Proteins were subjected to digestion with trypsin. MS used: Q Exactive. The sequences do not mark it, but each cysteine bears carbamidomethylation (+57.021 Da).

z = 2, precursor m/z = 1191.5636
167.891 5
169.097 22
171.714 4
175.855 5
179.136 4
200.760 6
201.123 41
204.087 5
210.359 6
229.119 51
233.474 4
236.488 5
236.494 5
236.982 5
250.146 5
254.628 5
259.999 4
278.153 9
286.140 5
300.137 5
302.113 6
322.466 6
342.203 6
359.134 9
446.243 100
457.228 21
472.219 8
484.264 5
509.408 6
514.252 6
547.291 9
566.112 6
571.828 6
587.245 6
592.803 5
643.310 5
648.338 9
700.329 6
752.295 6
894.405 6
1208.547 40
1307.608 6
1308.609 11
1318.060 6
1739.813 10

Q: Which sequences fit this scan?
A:
1) DLLDWGLDFVWQDMTTPAMK, confident, 99%

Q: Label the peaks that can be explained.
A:
| m/z | ion |
|---|---|
| 169.10 | PA internal |
| 201.12 | a2 |
| 229.12 | b2 |
| 278.15 | y2 |
| 286.14 | GLD internal |
| 300.14 | PAM internal |
| 302.11 | DW internal |
| 342.20 | b3 |
| 359.13 | DWG internal |
| 446.24 | y4 |
| 457.23 | b4 |
| 472.22 | LDWG internal |
| 547.29 | y5 |
| 643.31 | b5 |
| 648.34 | y6 |
| 700.33 | b6 |
| 894.41 | y8 |
| 1208.55 | y10 |
| 1307.61 | y11 |
| 1739.81 | y15 |

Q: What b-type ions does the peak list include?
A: b2, b3, b4, b5 and b6.

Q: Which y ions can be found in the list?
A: y2, y4, y5, y6, y8, y10, y11 and y15.